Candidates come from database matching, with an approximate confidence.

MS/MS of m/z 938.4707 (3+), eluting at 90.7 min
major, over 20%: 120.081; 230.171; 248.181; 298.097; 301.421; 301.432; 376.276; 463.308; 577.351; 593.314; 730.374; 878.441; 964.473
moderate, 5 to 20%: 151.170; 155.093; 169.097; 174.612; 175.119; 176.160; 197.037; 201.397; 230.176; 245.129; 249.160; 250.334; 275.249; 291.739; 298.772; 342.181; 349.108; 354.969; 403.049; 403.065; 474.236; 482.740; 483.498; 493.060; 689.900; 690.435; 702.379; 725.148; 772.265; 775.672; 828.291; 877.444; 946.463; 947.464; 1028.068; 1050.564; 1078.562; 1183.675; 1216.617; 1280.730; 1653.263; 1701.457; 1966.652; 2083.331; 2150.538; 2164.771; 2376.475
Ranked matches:
1) [TMT6plex]-FSEHFSIHC[Carbamidomethyl]C[Carbamidomethyl]PPFTFLNSK[TMT6plex]: 90%
Elemental formula: C124[13C]8H191N29[15N]2O33S2; Calculated mass: 2812.3871 Da; Cleavages seen: 8 of 18; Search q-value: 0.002; Organism: Mus musculus; Observed mass: 2812.390 Da
Peak identities: 120.081 (imm(F)), 230.171 (intact tag), 342.181 (internal-PPF), 376.276 (y1), 463.308 (y2), 482.740 (b6²⁺), 577.351 (y3), 593.314 (b3), 690.435 (y4), 702.379 (a4), 730.374 (b4), 877.444 (b5), 946.463 (b6-H2O), 964.473 (b6)

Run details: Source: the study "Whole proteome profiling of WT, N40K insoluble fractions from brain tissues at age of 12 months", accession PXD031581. Sample source (organism): Mus musculus. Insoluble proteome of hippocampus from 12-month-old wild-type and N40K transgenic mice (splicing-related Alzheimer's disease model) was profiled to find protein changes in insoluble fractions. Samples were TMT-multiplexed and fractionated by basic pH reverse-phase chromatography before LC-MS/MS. Experimental condition: run type: fraction series; material: hippocampus; time: 12 months of age; extract: RIPA-insoluble fraction (8 M urea, 2% SDS); tmt mix: wild type and N40K transgenic; fraction: 34. enzyme=trypsin. Precursors were fragmented using HCD; instrument: Q Exactive HF.